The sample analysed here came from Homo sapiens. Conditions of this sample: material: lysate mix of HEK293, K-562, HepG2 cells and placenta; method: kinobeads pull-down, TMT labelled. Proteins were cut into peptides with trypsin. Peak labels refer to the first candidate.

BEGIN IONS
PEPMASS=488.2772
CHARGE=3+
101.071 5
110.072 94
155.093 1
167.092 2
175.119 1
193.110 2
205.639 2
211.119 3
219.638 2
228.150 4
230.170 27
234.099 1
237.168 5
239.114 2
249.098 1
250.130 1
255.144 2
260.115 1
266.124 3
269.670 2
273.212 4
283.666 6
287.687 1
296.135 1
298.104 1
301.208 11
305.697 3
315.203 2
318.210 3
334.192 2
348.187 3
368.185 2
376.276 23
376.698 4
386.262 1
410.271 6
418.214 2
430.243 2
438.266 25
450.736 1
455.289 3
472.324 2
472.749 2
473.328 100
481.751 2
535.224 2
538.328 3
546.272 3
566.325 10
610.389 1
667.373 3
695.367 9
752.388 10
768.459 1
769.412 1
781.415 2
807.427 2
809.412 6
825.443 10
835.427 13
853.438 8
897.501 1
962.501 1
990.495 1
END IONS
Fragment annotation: 376.276 -> y1 +K[+229.1629], 473.328 -> y2 +P, 237.168 -> y2++, 610.389 -> y3 +H, 305.697 -> y3++, 768.459 -> y5 +GT, 897.501 -> y6 +E, 301.208 -> b1 +[+229.1629]-A, 438.266 -> b2 +H, 219.638 -> b2++, 566.325 -> b3 +Q, 283.666 -> b3++, 695.367 -> b4 +E, 348.187 -> b4++, 752.388 -> b5 +G, 376.698 -> b5++, 853.438 -> b6 +T, 990.495 -> b7 +H, 368.185 -> b5-NH3++, 835.427 -> b6-H2O, 418.214 -> b6-H2O++, 273.212 -> a1, 410.271 -> a2, 538.328 -> a3, 667.373 -> a4, 825.443 -> a6, 962.501 -> a7, 211.119 -> internal TH-CO, 239.114 -> internal TH, 266.124 -> internal HQ, 296.135 -> internal GTH, 101.071 -> immonium Q, 110.072 -> immonium H, 230.170 -> whole tag
Peptide: [+229.1629]-AHQEGTHPK[+229.1629] (prob. 99%)
Modifications: a TMT 6/10/11-plex tag on the N-terminus and a TMT 6/10/11-plex tag on K9
Formula: C58[13C]8H105N17[15N]2O18
Calculated monoisotopic mass: 1461.8094 Da
Explained intensity: 87%
From protein: Serine/threonine-protein kinase TBK1 (TBK1, Q9UHD2)
Location: 537-545
Organism: Homo sapiens
Measured neutral mass: 1461.810 Da